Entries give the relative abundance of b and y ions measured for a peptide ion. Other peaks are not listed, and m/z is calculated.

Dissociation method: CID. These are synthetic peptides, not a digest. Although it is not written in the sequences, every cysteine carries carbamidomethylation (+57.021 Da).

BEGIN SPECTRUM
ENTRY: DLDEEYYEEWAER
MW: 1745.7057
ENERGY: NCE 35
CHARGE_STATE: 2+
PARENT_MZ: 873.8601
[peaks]
304.162 (14) "y2"
344.145 (8) "b3"
375.199 (39) "y3"
410.185 (1) "y6++"
473.188 (8) "b4"
561.278 (63) "y4"
602.230 (29) "b5"
637.770 (1) "y9++"
690.321 (55) "y5"
702.291 (3) "y10++"
759.805 (20) "y11++"
765.294 (53) "b6"
816.347 (3) "y12++"
819.363 (67) "y6"
928.357 (36) "b7"
982.427 (100) "y7"
1057.400 (35) "b8"
1145.490 (86) "y8"
1186.442 (42) "b9"
1274.532 (32) "y9"
1372.522 (39) "b10"
1403.575 (10) "y10"
1443.559 (24) "b11"
1518.602 (8) "y11"
1572.601 (12) "b12"
END SPECTRUM

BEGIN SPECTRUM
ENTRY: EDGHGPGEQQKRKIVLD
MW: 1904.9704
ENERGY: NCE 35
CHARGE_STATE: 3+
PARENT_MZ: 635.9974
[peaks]
247.129 (4) "y2"
439.157 (5) "b4"
496.179 (5) "b5"
564.348 (14) "y9++"
582.257 (2) "b11++"
593.231 (20) "b6"
657.380 (2) "y11++"
705.907 (25) "y12++"
734.418 (100) "y13++"
743.477 (2) "y6"
779.295 (4) "b8"
780.898 (4) "b14++"
802.947 (4) "y14++"
830.432 (7) "b15++"
831.458 (9) "y15++"
888.971 (2) "y16++"
END SPECTRUM

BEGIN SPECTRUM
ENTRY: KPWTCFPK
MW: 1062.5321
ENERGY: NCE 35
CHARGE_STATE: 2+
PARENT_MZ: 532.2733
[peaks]
226.155 (15) "b2"
244.166 (15) "y2"
391.234 (3) "y3"
410.694 (5) "b6++"
412.234 (3) "b3"
419.699 (3) "y6++"
459.221 (11) "b7++"
468.226 (82) "y7++"
551.265 (5) "y4"
652.312 (19) "y5"
673.313 (3) "b5"
820.381 (31) "b6"
838.392 (45) "y6"
917.434 (3) "b7"
935.444 (100) "y7"
END SPECTRUM

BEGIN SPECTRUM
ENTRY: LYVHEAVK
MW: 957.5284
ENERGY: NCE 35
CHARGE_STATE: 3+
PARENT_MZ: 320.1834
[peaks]
147.113 (3) "y1"
257.145 (5) "b4++"
277.155 (12) "b2"
292.164 (8) "y5++"
341.698 (100) "y6++"
406.719 (1) "b7++"
423.229 (87) "y7++"
446.261 (4) "y4"
583.320 (4) "y5"
END SPECTRUM

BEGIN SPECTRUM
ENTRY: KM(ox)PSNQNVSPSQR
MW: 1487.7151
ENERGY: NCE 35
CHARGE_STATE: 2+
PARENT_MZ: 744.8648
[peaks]
276.138 (14) "b2"
487.262 (27) "y4"
574.265 (36) "b5"
607.300 (41) "y11++"
673.363 (9) "y6"
680.817 (41) "y12++"
787.406 (14) "y7"
915.464 (18) "y8"
1002.467 (5) "b9"
1029.507 (9) "y9"
1213.592 (100) "y11"
1360.627 (5) "y12"
END SPECTRUM

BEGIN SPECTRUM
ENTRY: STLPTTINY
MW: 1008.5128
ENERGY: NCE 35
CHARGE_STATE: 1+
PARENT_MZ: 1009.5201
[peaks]
500.271 (2) "b5"
510.256 (4) "y4"
601.319 (7) "b6"
708.356 (100) "y6"
714.403 (26) "b7"
821.440 (17) "y7"
828.446 (18) "b8"
END SPECTRUM

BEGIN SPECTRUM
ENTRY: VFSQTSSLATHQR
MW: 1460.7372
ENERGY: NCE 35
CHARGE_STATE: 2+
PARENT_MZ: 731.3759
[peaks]
247.144 (7) "b2"
303.178 (15) "y2"
334.176 (3) "b3"
363.206 (4) "y6++"
406.722 (1) "y7++"
440.236 (32) "y3"
450.238 (3) "y8++"
462.235 (4) "b4"
500.762 (6) "y9++"
541.284 (59) "y4"
563.282 (6) "b5"
564.791 (14) "y10++"
608.307 (100) "y11++"
612.321 (70) "y5"
650.314 (3) "b6"
681.842 (30) "y12++"
725.405 (25) "y6"
812.437 (41) "y7"
850.430 (7) "b8"
899.469 (72) "y8"
921.468 (5) "b9"
1000.517 (63) "y9"
1022.515 (4) "b10"
1128.576 (8) "y10"
1159.574 (17) "b11"
1215.608 (25) "y11"
1287.633 (11) "b12"
END SPECTRUM

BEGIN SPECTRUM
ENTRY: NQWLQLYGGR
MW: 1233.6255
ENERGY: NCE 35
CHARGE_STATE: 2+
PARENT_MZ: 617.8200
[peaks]
232.140 (5) "y2"
243.109 (25) "b2"
289.162 (29) "y3"
429.188 (38) "b3"
452.225 (39) "y4"
496.769 (4) "y8++"
542.272 (28) "b4"
560.799 (7) "y9++"
565.309 (36) "y5"
670.331 (11) "b5"
693.368 (56) "y6"
783.415 (22) "b6"
806.452 (56) "y7"
946.478 (20) "b7"
992.531 (100) "y8"
1003.500 (5) "b8"
1060.521 (2) "b9"
END SPECTRUM

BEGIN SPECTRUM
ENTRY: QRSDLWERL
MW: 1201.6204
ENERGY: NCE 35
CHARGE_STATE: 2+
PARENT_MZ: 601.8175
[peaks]
244.117 (5) "b4++"
285.167 (14) "b2"
288.203 (14) "y2"
358.708 (9) "y5++"
372.199 (23) "b3"
393.698 (5) "b6++"
417.246 (5) "y3"
458.220 (5) "b7++"
487.226 (45) "b4"
536.270 (100) "b8++"
537.788 (68) "y8++"
716.409 (41) "y5"
786.389 (9) "b6"
915.432 (14) "b7"
918.468 (14) "y7"
END SPECTRUM

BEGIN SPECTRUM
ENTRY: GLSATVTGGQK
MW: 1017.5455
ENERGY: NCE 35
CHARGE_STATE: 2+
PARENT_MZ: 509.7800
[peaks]
171.113 (15) "b2"
258.145 (10) "b3"
329.182 (20) "b4"
332.193 (15) "y3"
389.214 (45) "y4"
424.727 (45) "y9++"
430.230 (30) "b5"
490.262 (100) "y5"
529.298 (35) "b6"
589.330 (70) "y6"
630.346 (25) "b7"
687.367 (5) "b8"
690.378 (95) "y7"
744.389 (5) "b9"
761.415 (30) "y8"
848.447 (85) "y9"
872.447 (20) "b10"
END SPECTRUM

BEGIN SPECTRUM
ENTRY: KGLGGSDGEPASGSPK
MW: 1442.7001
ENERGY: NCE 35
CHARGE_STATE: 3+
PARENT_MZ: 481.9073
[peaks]
322.174 (100) "y7++"
388.219 (4) "y4"
401.190 (33) "b9++"
449.717 (4) "b10++"
475.251 (6) "y5"
528.751 (4) "b12++"
546.288 (4) "y6"
615.310 (2) "b7"
643.341 (25) "y7"
672.331 (2) "b8"
801.374 (38) "b9"
END SPECTRUM

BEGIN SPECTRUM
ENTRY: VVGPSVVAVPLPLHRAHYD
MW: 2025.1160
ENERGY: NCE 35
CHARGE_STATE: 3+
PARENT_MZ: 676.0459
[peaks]
440.250 (2) "b5"
505.204 (1) "y4"
539.319 (3) "b6"
561.296 (4) "y9++"
609.823 (46) "y10++"
638.387 (2) "b7"
659.357 (8) "y11++"
661.305 (3) "y5"
694.875 (18) "y12++"
709.424 (1) "b8"
744.410 (38) "y13++"
761.467 (2) "b15++"
793.944 (9) "y14++"
796.985 (1) "b16++"
798.364 (1) "y6"
837.460 (6) "y15++"
865.515 (1) "b17++"
885.986 (12) "y16++"
905.545 (3) "b10"
914.497 (100) "y17++"
947.047 (1) "b18++"
964.031 (4) "y18++"
1008.501 (1) "y8"
1121.585 (1) "y9"
1218.638 (2) "y10"
END SPECTRUM

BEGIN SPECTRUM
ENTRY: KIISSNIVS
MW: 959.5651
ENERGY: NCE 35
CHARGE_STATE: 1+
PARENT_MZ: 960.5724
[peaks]
355.270 (2) "b3"
442.302 (2) "b4"
529.334 (2) "b5"
643.377 (6) "b6"
719.393 (2) "y7"
756.461 (46) "b7"
855.530 (100) "b8"
END SPECTRUM